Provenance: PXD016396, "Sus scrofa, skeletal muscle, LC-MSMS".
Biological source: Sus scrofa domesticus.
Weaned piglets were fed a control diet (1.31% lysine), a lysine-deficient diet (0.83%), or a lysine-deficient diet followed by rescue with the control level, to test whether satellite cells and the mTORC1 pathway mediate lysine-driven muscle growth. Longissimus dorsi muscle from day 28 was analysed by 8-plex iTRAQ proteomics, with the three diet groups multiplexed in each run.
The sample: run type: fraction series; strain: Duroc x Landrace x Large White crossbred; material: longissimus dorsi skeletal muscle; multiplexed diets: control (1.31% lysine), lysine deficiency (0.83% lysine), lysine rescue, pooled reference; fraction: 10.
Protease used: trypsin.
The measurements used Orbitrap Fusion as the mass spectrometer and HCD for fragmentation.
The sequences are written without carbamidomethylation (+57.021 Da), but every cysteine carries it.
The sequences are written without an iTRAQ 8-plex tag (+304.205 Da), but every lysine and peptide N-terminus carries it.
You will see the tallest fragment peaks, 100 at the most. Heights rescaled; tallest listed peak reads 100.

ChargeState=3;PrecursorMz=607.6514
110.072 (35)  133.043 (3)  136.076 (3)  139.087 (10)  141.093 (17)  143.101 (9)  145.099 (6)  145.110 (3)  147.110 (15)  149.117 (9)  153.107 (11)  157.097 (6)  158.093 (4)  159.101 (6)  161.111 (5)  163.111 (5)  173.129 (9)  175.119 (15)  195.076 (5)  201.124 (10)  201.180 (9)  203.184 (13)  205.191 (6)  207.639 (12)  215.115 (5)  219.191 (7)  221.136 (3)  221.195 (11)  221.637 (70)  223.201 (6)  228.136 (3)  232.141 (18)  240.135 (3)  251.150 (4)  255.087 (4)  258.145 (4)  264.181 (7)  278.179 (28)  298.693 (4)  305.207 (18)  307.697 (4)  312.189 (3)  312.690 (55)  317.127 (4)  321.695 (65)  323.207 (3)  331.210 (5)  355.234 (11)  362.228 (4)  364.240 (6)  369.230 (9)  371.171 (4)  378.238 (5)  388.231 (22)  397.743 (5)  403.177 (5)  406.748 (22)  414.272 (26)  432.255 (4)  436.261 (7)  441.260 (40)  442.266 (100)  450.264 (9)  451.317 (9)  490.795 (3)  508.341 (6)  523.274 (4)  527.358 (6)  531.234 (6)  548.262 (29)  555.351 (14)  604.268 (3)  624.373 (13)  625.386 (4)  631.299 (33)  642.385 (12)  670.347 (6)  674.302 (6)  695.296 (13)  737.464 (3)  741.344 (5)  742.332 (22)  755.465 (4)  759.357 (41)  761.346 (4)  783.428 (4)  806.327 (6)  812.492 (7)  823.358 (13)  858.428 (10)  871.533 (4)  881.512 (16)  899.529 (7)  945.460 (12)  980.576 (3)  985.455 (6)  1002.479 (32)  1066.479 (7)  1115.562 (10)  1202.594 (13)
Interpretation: HLSLGSVQM[Oxidation]CGVGR - secure
Mods: oxidation on M9
Formula: C68[13C]7H129N24[15N]O23S2
Theoretical neutral mass: 1819.9340 Da
Intensity explained: 73%
Observed mass: 1819.932 Da
Residues the ladder does not order: none
Annotated peaks: y(1) (175.12), y(2) (232.14), y(3) (331.21), y(4) (388.23), y(5) (548.26), y(6) (695.30), y(7) (823.36), y(10) (1066.48), b(1) (442.27), b(1)²⁺ (221.64), b(2) (555.35), b(2)²⁺ (278.18), b(3) (642.39), b(3)²⁺ (321.70), b(4) (755.47), b(4)²⁺ (378.24), b(5) (812.49), b(5)²⁺ (406.75), b(6) (899.53), b(6)²⁺ (450.26), y(1)-NH3 (158.09), y(2)-NH3 (215.12), y(5)-NH3 (531.23), y(6)-CH4SO (631.30), y(7)-CH4SO (759.36), y(7)-NH3 (806.33), y(8)-CH4SO (858.43), y(9)-CH4SO (945.46), y(10)-CH4SO (1002.48), y(11)-CH4SO (1115.56), y(12)-CH4SO (1202.59), b(3)-H2O (624.37), b(3)-H2O²⁺ (312.69), b(4)-H2O (737.46), b(4)-H2O²⁺ (369.23), b(5)-H2O²⁺ (397.74), b(6)-H2O (881.51), b(6)-H2O²⁺ (441.26), b(7)-H2O (980.58), b(7)-H2O²⁺ (490.80), a(1) (414.27), a(2) (527.36), a(6) (871.53), GV internal (157.10), LS-CO internal (173.13), LS internal (201.12), VQ internal (228.14), SLG-H2O internal (240.14), SLG internal (258.15), CGV internal (317.13), immonium H (110.07), immonium C(cam) (133.04)